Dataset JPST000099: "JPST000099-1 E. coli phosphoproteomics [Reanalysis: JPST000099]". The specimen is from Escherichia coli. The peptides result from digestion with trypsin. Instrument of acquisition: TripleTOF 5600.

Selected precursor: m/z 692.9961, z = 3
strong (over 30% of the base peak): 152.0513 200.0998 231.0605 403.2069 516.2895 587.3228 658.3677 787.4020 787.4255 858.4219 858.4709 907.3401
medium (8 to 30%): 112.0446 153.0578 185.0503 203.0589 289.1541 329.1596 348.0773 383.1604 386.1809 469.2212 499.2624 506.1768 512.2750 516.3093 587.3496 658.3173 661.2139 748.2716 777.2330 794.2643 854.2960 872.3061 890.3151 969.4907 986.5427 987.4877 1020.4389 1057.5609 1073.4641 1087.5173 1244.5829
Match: DDSNGW[Trp->Kynurenin]DLLAQAEAALNNR
Match confidence: 85%
Other contenders: none found
PTMs: oxidation to kynurenine on W6
Calculated mass: 2075.9508 Da
Bond coverage: 9 of 18
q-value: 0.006
Taxon: Escherichia coli
Matched peaks:
y3: 403.2069
y4: 516.2895
y5: 587.3228
y6: 658.3677
y7: 787.4020
b2: 231.0605
b7: 794.2643
b8: 907.3401
b9: 1020.4389
y3-NH3: 386.1809
y4-NH3: 499.2624
y9-NH3: 969.4907
b6-H2O: 661.2139
b7-NH3: 777.2330
b8-NH3: 890.3151
b10-H2O: 1073.4641